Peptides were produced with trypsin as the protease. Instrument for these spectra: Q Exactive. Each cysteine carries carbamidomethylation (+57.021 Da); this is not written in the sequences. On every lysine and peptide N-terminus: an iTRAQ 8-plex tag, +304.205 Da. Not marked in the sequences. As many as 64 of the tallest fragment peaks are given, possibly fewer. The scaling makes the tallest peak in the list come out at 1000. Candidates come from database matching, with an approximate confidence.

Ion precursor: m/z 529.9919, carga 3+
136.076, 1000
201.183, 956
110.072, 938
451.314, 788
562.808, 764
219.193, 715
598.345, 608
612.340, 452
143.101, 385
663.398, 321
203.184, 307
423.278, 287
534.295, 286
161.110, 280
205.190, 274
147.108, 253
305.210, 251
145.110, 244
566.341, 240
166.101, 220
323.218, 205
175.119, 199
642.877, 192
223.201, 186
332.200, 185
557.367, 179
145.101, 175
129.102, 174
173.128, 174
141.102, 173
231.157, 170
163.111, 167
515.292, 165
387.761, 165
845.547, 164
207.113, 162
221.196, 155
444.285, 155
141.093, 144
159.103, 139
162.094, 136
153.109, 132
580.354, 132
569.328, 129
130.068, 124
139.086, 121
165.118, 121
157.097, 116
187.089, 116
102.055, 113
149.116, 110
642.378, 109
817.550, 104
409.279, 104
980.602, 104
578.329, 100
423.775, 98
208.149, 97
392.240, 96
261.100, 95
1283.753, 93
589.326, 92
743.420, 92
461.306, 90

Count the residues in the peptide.
Length: 8 residues.

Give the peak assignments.
mz,ion
102.055,imm E
136.076,imm Y
231.157,b1^2+
305.210,tag ion
387.761,b4^2+
423.278,b5^2+
451.314,y1
461.306,b1
557.367,b2-17
569.328,b7^2+
580.354,y2
743.420,y3
817.550,a5
845.547,b5

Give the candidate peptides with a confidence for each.
RLVTAYEK
Posterior probability: 0.99